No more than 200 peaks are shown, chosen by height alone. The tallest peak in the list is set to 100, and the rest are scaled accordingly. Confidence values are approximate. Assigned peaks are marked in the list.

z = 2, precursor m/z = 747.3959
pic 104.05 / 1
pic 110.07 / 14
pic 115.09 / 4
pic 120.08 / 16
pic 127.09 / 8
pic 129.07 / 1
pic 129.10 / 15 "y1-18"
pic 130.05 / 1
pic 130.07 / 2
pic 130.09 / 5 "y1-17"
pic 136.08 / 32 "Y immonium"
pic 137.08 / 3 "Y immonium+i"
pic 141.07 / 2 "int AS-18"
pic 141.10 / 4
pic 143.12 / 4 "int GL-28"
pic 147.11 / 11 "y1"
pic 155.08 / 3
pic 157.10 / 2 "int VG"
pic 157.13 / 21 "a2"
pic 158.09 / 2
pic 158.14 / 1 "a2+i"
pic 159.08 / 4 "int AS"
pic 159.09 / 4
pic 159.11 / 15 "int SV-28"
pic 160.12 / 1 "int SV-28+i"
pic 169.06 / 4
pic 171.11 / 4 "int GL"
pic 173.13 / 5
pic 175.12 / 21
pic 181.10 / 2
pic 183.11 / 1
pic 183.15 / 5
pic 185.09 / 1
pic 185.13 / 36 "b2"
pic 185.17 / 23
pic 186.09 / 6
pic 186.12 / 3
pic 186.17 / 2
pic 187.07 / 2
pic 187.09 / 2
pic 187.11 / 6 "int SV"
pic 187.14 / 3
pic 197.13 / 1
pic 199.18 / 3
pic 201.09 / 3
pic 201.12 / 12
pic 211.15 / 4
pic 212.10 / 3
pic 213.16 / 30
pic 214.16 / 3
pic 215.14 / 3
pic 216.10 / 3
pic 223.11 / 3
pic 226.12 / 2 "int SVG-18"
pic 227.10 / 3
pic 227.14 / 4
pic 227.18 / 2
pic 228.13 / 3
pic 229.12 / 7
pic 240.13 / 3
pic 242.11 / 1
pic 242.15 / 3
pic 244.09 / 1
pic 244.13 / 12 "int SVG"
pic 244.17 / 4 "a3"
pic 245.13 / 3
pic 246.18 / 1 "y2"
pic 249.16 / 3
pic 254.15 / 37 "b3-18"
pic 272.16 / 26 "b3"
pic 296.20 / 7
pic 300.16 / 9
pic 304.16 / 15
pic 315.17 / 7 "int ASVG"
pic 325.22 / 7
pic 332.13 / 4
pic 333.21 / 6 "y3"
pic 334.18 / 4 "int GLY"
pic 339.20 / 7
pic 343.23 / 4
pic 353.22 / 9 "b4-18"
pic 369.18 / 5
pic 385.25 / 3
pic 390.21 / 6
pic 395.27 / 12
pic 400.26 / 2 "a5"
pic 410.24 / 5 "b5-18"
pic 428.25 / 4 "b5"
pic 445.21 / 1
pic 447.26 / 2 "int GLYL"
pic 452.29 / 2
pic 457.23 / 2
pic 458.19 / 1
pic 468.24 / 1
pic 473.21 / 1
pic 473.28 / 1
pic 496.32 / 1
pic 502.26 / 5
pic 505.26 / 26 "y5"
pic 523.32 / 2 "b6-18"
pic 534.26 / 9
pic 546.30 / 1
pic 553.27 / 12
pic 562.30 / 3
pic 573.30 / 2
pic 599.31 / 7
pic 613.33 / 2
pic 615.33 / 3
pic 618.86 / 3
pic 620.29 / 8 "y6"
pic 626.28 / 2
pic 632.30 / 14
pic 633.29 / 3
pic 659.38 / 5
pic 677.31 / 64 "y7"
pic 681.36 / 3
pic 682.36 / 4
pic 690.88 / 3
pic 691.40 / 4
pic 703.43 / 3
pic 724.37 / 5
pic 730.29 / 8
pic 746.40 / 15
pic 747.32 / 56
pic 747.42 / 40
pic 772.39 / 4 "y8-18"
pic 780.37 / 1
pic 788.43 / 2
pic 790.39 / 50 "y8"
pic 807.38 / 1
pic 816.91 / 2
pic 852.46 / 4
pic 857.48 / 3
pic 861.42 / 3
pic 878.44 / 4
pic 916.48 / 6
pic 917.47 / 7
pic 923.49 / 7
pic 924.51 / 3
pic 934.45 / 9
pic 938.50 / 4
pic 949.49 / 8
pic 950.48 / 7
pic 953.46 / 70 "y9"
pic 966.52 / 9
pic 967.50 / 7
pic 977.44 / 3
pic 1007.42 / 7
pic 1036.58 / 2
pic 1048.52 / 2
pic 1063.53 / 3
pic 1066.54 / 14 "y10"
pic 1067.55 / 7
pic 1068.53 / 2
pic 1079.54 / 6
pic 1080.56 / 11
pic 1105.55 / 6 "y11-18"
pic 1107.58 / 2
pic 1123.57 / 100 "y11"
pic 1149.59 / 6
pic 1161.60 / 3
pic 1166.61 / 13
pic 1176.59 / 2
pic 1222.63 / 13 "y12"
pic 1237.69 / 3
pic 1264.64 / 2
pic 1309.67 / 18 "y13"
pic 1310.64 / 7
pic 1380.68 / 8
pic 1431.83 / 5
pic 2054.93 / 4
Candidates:
* IASVGLYLGDGDSVK (0.99)
PTMs: none
Chemical formula: C66H108N16O23
Calculated monoisotopic mass: 1492.7773 Da
Error: -0.1 ppm
Share of listed intensity explained: 47%
Backbone bonds with an ion: 12 of 14
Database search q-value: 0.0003
Order not fixed by the main ion series: I1-A2, G11-D12

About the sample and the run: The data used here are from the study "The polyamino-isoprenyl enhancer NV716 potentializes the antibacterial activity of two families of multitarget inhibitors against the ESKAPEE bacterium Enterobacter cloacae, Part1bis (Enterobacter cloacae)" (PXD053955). The biological source of the sample is Enterobacter cloacae. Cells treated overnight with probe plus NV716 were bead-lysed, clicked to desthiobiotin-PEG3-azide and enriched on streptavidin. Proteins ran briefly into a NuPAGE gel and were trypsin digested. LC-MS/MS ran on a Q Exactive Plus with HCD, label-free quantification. Sample details: strain: ATCC 23355; material: cell lysate; extract: streptavidin enrichment of click-labelled proteins. The digestion used trypsin. MS used: Q Exactive Plus. Processing: isotope clusters collapsed and converted to charge 1; other peaks left as measured.